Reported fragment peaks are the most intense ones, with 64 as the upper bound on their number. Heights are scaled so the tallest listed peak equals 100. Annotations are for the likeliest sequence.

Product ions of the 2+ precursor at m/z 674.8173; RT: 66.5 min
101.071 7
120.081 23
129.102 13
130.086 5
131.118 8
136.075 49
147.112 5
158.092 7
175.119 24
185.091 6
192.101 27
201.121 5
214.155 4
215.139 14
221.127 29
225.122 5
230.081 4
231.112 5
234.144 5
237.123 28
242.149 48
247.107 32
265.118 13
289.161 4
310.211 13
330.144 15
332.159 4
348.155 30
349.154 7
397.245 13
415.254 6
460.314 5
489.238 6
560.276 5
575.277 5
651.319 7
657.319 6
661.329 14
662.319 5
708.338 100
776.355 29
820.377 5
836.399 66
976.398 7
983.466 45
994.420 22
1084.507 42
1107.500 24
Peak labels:
708.338	y6
836.399	y7
136.075	imm. Y
983.466	y8
1084.507	y9
247.107	b2-18
348.155	b3-18
237.123	a2
175.119	y1
120.081	imm. F
265.118	b2
101.071	imm. Q
651.319	y5
158.092	y1-17
Assignment: YTTFQGSQNFR
Match confidence: 0.99
Other contenders: n/a
PTMs: none; Molecular formula: C60H85N17O19; Calculated mass: 1347.6208 Da; Mass error: -0.5 ppm; Explained intensity: 56%; Bond coverage: 6 of 10; Organism: Saccharomyces cerevisiae; Neutral mass: 1347.620 Da

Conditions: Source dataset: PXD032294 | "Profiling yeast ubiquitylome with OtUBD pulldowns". Sample species: Saccharomyces cerevisiae. Sample conditions: material: whole cell lysate, affinity pulldown eluate; medium: YPD; time: mid-exponential phase. Digest: trypsin. Which instrument? Q Exactive.